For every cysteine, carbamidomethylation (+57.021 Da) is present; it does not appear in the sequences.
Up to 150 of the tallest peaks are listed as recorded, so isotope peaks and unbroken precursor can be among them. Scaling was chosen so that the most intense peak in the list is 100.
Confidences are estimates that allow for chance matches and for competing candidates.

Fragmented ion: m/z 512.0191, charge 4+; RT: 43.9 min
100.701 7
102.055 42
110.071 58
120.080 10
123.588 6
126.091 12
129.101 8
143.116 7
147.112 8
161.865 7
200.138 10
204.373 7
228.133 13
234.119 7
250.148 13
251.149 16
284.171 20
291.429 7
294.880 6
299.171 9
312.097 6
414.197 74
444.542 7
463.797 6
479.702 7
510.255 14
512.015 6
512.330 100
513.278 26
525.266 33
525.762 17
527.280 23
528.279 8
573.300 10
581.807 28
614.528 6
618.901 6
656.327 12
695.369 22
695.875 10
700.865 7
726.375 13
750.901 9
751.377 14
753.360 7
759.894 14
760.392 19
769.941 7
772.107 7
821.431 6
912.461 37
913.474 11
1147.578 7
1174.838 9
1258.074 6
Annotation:
* 147.112 = y1
* 284.171 = y2
* 912.461 = y7
* 525.266 = y8++
* 581.807 = y9++
* 695.369 = y11++
* 759.894 = y12++
* 299.171 = b2
* 414.197 = b3
* 527.280 = b4
* 656.327 = b5
* 129.101 = y1-H2O
* 573.300 = y9-NH3++
* 751.377 = y12-NH3++
* 510.255 = b4-NH3
* 143.116 = a1
* 512.015 = prec++++
* 200.138 = NI-CO internal
* 228.133 = NI internal
* 251.149 = LH internal
* 102.055 = imm. E
* 110.071 = imm. H
* 528.279 = b4 iso1
* 695.875 = y11++ iso1
* 760.392 = y12++ iso1
Proposed sequence: (+42.01)-KQDIENILHWNVTQHK
Confidence in the match: 99%
Formula: C91H141N27O27 | Monoisotopic mass: 2044.0490 Da | Precursor error: -0.8 ppm | Protein match: Cytoplasmic aconitate hydratase (ACO1, P21399) | Location: 57-72 | Species: Homo sapiens | Measured neutral mass: 2044.047 Da

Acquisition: Organism: Homo sapiens. The peptides come from proteins digested with trypsin. Precursors were fragmented using HCD.